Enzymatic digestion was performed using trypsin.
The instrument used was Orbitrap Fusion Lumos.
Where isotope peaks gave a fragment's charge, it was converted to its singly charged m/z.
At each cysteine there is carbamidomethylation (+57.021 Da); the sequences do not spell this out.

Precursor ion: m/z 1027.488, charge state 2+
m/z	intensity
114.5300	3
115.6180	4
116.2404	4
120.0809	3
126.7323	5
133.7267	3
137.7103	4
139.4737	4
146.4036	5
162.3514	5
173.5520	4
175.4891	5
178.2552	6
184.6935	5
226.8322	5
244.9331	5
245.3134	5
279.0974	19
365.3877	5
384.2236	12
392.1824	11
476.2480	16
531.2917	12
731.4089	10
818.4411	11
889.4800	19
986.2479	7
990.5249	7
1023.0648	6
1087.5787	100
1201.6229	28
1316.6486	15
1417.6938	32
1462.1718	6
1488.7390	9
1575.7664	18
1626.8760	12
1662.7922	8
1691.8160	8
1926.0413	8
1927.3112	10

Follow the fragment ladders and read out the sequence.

Since the precursor at m/z 1027.488 has charge 2+, its neutral mass is 2052.961 Da.

Start at 19.018 (water plus a proton) and follow the y series from the C-terminus:
y? 384.2236: +365.2058 = a stretch that the mass alone does not identify
y? 531.2917: +147.0681 = F
y? 731.4089: +200.1172 = perhaps L/I + S, or T + V (order unknown)
y? 818.4411: +87.0322 = S
y? 889.4800: +71.0389 = A
y? 990.5249: +101.0449 = T
y? 1087.5787: +97.0538 = P
y? 1201.6229: +114.0442 = N
y? 1316.6486: +115.0257 = D
y? 1417.6938: +101.0452 = T
y? 1488.7390: +71.0452 = A
y? 1575.7664: +87.0274 = S
y? 1662.7922: +87.0258 = S
Step from the final y ion to the whole peptide (MH+): 391.18 = a stretch that the mass alone does not identify

b fragments, read from the N-terminus, starting with one proton (1.007):
b2 279.0974: +278.0901 = perhaps D + Y, or F + M, or M + M(+15.99) (order unknown)
b3 392.1824: +113.0850 = L/I

Putting the steps together: [278.0901 Da]LSSATDNPTAS[200.1172 Da]F[365.2058 Da]. This is not a full sequence. Each L may be isoleucine.

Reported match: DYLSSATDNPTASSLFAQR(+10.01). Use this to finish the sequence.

The gap of 278.0901 is DY, calculated 278.090.
The gap of 200.1172 is SL, calculated 200.116.
The gap of 365.2058 is AQR(+10.01), calculated 365.205.
Peptide mass: 2052.963 Da (calculated).

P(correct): 0.99
Identified fragments: 120.0809: immonium F; 279.0974: b2+; 384.2236: y3+; 392.1824: b3+; 531.2917: y4+; 731.4089: y6+; 818.4411: y7+; 889.4800: y8+; 990.5249: y9+; 1087.5787: y10+; 1201.6229: y11+; 1316.6486: y12+; 1417.6938: y13+; 1488.7390: y14+; 1575.7664: y15+; 1662.7922: y16+